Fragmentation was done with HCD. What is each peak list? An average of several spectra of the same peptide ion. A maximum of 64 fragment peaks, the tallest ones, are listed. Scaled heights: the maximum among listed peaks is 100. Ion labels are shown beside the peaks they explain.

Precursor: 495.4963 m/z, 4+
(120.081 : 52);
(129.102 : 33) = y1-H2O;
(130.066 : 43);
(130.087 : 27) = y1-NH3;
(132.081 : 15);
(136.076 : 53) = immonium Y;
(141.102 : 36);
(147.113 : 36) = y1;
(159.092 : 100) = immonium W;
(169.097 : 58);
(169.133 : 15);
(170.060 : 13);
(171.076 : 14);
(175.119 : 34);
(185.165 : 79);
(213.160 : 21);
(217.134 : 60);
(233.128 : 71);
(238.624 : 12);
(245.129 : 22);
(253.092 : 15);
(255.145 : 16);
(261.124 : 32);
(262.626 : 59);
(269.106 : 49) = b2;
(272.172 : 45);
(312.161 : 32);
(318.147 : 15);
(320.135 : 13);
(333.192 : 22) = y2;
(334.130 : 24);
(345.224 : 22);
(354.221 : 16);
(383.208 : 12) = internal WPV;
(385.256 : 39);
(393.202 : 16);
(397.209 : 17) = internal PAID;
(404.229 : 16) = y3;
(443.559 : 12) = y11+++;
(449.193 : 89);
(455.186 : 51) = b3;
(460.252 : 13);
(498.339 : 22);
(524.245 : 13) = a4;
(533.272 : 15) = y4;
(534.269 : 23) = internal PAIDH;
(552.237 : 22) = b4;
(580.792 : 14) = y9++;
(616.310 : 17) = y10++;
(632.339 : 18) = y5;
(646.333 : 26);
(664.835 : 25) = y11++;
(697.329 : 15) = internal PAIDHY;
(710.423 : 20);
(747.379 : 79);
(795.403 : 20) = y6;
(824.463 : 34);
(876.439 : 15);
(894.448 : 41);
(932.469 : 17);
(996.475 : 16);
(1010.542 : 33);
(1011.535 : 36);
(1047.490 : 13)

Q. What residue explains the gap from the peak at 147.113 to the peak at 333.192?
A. The gap equals 186.079 and corresponds to tryptophan (W), which has a residue mass of 186.079.

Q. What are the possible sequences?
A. MHWPVPAIDHYVEAWK (99%)

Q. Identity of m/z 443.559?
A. Peak at m/z 443.559, assigned y11+++: the last 11 residues (PAIDHYVEAWK), charge 3+.

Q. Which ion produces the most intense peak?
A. m/z 159.092 is immonium W: the immonium ion of tryptophan.

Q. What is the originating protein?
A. Methylglyoxal reductase DkgA (dkgA, Q46857), residues 106 to 121.

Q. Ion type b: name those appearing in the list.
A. b2, b3 and b4.